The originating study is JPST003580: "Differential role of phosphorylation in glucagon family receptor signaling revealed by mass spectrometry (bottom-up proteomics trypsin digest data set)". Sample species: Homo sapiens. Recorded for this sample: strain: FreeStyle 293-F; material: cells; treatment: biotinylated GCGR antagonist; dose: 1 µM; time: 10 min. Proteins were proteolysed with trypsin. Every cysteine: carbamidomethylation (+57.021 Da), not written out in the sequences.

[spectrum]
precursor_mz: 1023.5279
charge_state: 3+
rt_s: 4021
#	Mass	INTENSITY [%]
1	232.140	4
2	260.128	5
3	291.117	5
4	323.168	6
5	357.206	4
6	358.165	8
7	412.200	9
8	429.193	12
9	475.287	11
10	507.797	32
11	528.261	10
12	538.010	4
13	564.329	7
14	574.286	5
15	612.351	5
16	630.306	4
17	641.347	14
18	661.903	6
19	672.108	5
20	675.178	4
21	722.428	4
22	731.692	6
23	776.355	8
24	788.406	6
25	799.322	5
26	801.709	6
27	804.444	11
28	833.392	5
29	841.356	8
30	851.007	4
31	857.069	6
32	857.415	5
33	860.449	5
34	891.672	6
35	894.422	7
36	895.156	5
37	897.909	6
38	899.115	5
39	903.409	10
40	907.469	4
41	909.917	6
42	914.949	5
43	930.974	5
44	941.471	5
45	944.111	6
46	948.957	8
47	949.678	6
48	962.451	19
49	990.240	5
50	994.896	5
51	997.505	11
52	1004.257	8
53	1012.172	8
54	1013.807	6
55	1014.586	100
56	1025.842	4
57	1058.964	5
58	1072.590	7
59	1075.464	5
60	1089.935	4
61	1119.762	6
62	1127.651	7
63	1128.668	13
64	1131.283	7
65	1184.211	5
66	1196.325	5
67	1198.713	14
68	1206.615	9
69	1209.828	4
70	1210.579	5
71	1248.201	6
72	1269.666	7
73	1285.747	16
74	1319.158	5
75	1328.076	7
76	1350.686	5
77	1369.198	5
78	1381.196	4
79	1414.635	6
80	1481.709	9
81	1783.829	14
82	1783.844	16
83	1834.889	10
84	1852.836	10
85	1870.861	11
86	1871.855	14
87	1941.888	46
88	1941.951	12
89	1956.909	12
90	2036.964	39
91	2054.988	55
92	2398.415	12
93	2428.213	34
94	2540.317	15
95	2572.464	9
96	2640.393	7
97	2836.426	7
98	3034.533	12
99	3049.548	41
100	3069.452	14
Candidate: EVEAVIPDHCIFASNTSALPISEIAAVSK
Probability correct: 85%
Modifications: only the fixed ones
Molecular formula: C135H218N34O45S
Monoisotopic mass: 3067.5536 Da
Precursor mass error: +2.7 ppm
Matched intensity: 48%
Bonds covered: 11 of 28
Protein match: Trifunctional enzyme subunit alpha, mitochondrial (HADHA, P40939)
Labelled peaks:
- 358.165: b3
- 429.193: b4
- 475.287: y5
- 507.797: y10++
- 528.261: b5
- 564.329: y11++
- 641.347: b6
- 804.444: y8
- 833.392: b15-NH3++
- 962.451: b18-H2O++
- 1014.586: y10
- 1127.651: y11
- 1198.713: y12
- 1285.747: y13
- 1481.709: b13
- 1783.829: b16
- 1852.836: b17-H2O
- 1870.861: b17
- 1871.855: b17 isotope
- 1941.888: b18
- 2036.964: b19-H2O
- 2054.988: b19
- 2428.213: y23
- 2640.393: y25